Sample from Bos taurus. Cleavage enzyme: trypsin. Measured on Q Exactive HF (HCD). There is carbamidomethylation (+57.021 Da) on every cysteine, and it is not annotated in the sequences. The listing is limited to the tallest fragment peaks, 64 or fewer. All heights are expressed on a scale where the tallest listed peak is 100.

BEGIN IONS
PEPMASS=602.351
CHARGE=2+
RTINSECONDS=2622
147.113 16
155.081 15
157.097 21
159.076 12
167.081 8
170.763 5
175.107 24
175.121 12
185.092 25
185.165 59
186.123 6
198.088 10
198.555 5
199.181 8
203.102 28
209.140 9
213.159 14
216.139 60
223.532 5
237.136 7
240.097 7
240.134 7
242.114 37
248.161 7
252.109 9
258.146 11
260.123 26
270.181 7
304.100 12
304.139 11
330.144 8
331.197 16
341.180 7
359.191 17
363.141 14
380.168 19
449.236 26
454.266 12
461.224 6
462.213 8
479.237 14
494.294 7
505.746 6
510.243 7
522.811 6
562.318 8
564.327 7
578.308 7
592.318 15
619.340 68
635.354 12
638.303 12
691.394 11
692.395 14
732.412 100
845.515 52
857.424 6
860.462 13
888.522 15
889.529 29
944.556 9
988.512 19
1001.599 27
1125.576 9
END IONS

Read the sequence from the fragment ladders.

For precursor m/z 602.351 and charge 2+: neutral mass 1202.687 Da.

y series, reading in from the C-terminus, initial value water plus a proton (19.018):
y1 147.113: +128.095 = K
y? 449.236: +302.123 = a gap of unknown composition
y? 562.318: +113.082 = L/I
y? 619.340: +57.022 = G
y? 845.515: +226.175 = possibly L/I + L/I
y? 1001.599: +156.084 = a gap that could be R, or G + V
What is left from the last y ion to MH+: 202.10 = a gap that could be A + M, or T + T

b ladder as read from the N-terminus, with a proton (1.007) as the base:
b2 203.102: +202.095 = a gap that could be A + M, or T + T
b3 260.123: +57.021 = G
b4 359.191: +99.068 = V

Result: [202.095]GV[226.175]GL[302.123]K, incomplete where a mass is shown. L = Leu or Ile.

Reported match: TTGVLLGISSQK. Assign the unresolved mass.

Gap 202.095 -> TT (202.095)
Gap 226.175 -> LL (226.168)
Gap 302.123 -> SSQ (302.123)
The peptide's calculated mass is 1202.687 Da.

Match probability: 0.99
Ions assigned: y1 (147.113) | y4 (449.236) | y5 (562.318) | y6 (619.340) | y8 (845.515) | y10 (1001.599) | b2 (203.102) | b3 (260.123) | b4 (359.191) | y2-NH3 (258.146) | b2-H2O (185.092) | b3-H2O (242.114) | b4-H2O (341.180) | b5-H2O (454.266) | a2 (175.107) | a4 (331.197) | internal GV (157.097) | internal TG (159.076) | internal VL-CO (185.165) | internal VL (213.159) | internal GVL (270.181)